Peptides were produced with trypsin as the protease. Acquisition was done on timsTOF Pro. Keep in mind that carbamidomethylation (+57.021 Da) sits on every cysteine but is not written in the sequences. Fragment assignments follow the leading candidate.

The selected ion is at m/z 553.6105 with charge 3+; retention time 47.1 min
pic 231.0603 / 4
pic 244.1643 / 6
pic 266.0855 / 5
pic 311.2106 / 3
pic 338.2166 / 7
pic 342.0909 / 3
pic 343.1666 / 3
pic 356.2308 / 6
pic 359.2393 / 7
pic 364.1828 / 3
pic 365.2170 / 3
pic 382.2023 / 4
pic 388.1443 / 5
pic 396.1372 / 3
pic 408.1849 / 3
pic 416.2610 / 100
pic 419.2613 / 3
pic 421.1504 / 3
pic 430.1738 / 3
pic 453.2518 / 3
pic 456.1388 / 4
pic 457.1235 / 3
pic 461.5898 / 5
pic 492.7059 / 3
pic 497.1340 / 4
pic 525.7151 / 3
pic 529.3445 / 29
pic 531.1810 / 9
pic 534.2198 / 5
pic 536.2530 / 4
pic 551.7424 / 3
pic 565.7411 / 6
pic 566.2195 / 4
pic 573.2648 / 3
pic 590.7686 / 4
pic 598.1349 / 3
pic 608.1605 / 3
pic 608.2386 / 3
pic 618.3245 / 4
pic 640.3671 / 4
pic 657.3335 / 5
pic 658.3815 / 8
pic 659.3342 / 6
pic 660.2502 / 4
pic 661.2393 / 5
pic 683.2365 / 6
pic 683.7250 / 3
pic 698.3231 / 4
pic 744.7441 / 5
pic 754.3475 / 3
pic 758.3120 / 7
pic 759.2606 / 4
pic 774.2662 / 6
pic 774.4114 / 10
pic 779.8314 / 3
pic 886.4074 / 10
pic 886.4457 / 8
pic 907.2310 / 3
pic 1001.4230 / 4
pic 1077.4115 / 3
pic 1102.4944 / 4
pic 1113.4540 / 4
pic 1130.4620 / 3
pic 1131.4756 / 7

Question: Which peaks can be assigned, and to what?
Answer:
y3 359.2393
y4 416.2610
y5 529.3445
y6 658.3815
b3 356.2308
b5 657.3335
b7 886.4074
b8 1001.4230
b9 1130.4620
b9++ 565.7411
y6-H2O 640.3671
b3-H2O 338.2166
b4-H2O 453.2518
b6-NH3 754.3475
b8-NH3++ 492.7059
b9-NH3 1113.4540
internal DD 231.0603
internal QDW 430.1738
internal DWND 531.1810

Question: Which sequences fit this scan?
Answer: KVQDWNDDEIGAIR 0.99